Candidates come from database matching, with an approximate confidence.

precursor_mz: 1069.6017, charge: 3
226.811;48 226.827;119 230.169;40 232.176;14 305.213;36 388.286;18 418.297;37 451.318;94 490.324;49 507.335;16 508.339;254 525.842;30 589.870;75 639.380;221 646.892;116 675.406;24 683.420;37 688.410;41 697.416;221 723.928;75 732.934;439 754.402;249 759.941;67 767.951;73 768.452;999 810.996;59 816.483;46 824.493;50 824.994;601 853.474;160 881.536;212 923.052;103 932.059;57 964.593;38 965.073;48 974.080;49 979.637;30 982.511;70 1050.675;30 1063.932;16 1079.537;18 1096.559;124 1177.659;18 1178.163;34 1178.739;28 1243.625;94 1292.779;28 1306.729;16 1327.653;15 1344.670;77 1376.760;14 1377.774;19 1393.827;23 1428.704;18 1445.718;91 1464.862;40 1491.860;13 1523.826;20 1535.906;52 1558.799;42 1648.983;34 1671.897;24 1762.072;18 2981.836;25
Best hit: (tmtpro)-LK(tmtpro)EAQNTAALLTTFNEVDMGK(tmtpro)
ID confidence: high, 99%
Other contenders: none
Mods: a TMTpro tag on the N-terminus, a TMTpro tag on K2 and a TMTpro tag on K21 | Chemical formula: C123[13C]21H239N29[15N]6O43S | Calculated mass: 3205.7838 Da | Error: -0.2 ppm | Explained intensity: 87% | Bond coverage: 19 of 20 | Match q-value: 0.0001 | Protein: Dihydrolipoyllysine-residue succinyltransferase component of 2-oxoglutarate dehydrogenase complex (sucB, Q6MJP1) | Organism: Bdellovibrio bacteriovorus
Marked peaks:
768.452 → b9(2+)
824.994 → b10(2+)
732.934 → b8(2+)
508.339 → y2
754.402 → y4
639.380 → y3
697.416 → b7(2+)
881.536 → b11(2+)
853.474 → y5
1096.559 → y7
646.892 → b6(2+)
923.052 → b12-H2O(2+)
451.318 → y1
1243.625 → y8
1445.718 → y10
1344.670 → y9
589.870 → b5(2+)
723.928 → b8-H2O(2+)
982.511 → y6
759.941 → b9-NH3(2+)
932.059 → b12(2+)
1535.906 → b9
490.324 → b3(2+)
816.483 → b10-NH3(2+)
1558.799 → y11
688.410 → b7-H2O(2+)
1464.862 → b8
418.297 → b1
305.213 → tag ion
1648.983 → b10
1178.163 → b16(2+) M+1
525.842 → b4(2+)
979.637 → b3
1050.675 → b4
1178.739 → b5
1292.779 → b6
1671.897 → y12
1393.827 → b7
1177.659 → b16(2+)
1762.072 → b11
1428.704 → y10-NH3
1079.537 → y7-NH3
1327.653 → y9-NH3

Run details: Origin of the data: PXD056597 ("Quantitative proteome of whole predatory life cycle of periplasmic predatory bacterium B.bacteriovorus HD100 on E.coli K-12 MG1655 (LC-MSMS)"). Sample source (organism): Bdellovibrio bacteriovorus HD100. Recorded for this sample: strain: HD100 and K-12 MG1655; material: cell pellet; genotype: wild type; medium: Ca/HEPES buffer. Peptides were generated by digestion with trypsin. Acquired on Orbitrap Fusion Lumos.